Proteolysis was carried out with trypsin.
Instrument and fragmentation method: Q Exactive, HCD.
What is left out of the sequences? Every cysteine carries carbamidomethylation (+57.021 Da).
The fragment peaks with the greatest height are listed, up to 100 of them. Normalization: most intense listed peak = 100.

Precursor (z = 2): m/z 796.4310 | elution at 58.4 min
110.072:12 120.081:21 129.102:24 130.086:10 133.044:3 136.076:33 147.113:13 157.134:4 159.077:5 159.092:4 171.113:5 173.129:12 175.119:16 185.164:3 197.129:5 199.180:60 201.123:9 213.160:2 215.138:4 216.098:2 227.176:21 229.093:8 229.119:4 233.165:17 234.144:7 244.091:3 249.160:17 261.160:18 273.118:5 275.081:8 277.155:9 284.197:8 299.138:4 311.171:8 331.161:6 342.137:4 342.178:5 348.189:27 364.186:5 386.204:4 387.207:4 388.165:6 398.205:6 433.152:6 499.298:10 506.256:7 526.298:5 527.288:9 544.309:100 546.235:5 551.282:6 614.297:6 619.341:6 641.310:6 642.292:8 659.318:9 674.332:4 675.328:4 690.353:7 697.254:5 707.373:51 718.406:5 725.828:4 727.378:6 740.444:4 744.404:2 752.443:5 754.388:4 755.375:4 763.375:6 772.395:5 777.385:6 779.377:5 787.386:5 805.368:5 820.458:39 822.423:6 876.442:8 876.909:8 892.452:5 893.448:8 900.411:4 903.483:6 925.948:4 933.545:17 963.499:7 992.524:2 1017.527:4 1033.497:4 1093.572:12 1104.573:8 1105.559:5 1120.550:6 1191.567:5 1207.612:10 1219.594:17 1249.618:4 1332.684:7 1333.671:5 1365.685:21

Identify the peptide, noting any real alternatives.
LIGTNCIIYPVNSK
Probability correct: 0.99

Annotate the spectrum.
y1-H2O = 129.10; y1-NH3 = 130.09; imm(C(cam)) = 133.04; imm(Y) = 136.08; y1 = 147.11; int(GT) = 159.08; int(IG) = 171.11; int(PV) = 197.13; a2 = 199.18; int(TN) = 216.10; b2 = 227.18; y2 = 234.14; int(IY-CO) = 249.16; int(GTN) = 273.12; int(NC) = 275.08; int(IY) = 277.16; b3 = 284.20; int(PVN) = 311.17; y3-NH3 = 331.16; y3 = 348.19; int(IGTN) = 386.20; int(CII) = 387.21; int(NCI) = 388.17; int(PVNS) = 398.21; int(GTNC) = 433.15; y5-H2O = 526.30; y5-NH3 = 527.29; y5 = 544.31; b6-H2O = 641.31; b6-NH3 = 642.29; b6 = 659.32; y6-NH3 = 690.35; y6 = 707.37; b7-H2O = 754.39; b7-NH3 = 755.38; y7 = 820.46; y8 = 933.55; y9 = 1093.57; y10 = 1207.61; y12 = 1365.69

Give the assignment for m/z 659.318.
Assignment for m/z 659.318: b6, i.e. the first 6 residues (LIGTNC), charge 1+.

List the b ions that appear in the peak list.
b2, b3 and b6.

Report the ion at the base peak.
m/z 544.309, ion y5, the last 5 residues (PVNSK), charge 1+.